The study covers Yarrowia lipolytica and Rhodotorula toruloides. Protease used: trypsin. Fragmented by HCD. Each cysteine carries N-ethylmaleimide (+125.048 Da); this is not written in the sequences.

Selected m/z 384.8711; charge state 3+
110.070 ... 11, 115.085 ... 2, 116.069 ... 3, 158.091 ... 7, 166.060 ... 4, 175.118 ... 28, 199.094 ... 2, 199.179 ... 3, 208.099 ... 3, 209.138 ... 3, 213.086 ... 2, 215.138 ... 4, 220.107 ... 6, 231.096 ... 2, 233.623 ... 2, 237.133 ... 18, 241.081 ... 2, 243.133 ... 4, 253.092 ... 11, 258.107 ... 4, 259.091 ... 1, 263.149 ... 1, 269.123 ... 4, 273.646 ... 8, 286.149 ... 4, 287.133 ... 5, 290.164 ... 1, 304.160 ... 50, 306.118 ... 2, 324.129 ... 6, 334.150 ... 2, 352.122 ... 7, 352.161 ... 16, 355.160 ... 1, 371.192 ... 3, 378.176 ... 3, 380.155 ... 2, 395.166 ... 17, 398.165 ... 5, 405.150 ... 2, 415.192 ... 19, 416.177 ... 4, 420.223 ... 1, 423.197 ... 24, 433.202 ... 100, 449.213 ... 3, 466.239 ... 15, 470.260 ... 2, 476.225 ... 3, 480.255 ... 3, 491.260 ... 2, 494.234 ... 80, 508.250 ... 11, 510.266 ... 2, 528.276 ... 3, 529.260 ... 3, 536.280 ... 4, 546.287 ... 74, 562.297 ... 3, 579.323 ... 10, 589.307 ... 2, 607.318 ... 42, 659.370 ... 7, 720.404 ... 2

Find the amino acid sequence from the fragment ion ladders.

The neutral mass of the precursor (m/z 384.8711, 3+) is 1151.591 Da.

y-ion series, C-terminus onward, starting at 19.018 (water plus a proton):
y1 175.118: +156.100 = R
y2 304.160: +129.042 = E
y3 433.202: +129.042 = E
y4 546.287: +113.085 = L/I
y5 659.370: +113.083 = L/I
The gap from the last y ion to the whole peptide (MH+) is 493.23, which corresponds to a gap, left open

b series, reading in from the N-terminus, initial value a proton (1.007):
b2 237.133: +236.126 = a gap that could be H + V
b3 352.161: +115.028 = D
b4 423.197: +71.036 = A
b5 494.234: +71.037 = A
b6 607.318: +113.084 = L/I
b7 720.404: +113.086 = L/I
Between the last b ion and the whole peptide (MH+ - H2O): 414.18 = a gap, left open

These steps get as far as <236.126>DAALLEER, leaving the gaps open. Each L may be isoleucine.

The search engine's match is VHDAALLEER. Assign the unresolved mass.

Gap 236.126 -> VH (236.127)
The peptide's calculated mass is 1151.593 Da.

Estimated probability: 0.99
Fragment assignments: imm H at 110.070; y1-17 at 158.091; y1 at 175.118; y3-18^2 at 208.099; a2 at 209.138; int. LE-28 at 215.138; int. EE-28 at 231.096; b2 at 237.133; int. EE-18 at 241.081; int. LE at 243.133; int. HD at 253.092; int. DAA at 258.107; int. EE at 259.091; y4^2 at 273.646; y2-18 at 286.149; y2-17 at 287.133; y2 at 304.160; int. HDA at 324.129; b3-18 at 334.150; b3 at 352.161; int. DAAL at 371.192; int. HDAA at 395.166; y3-18 at 415.192; y3-17 at 416.177; b4 at 423.197; y3 at 433.202; a5 at 466.239; b5-18 at 476.225; b5 at 494.234; y4-18 at 528.276; y4-17 at 529.260; y4 at 546.287; a6 at 579.323; b6-18 at 589.307; b6 at 607.318; y5 at 659.370; b7 at 720.404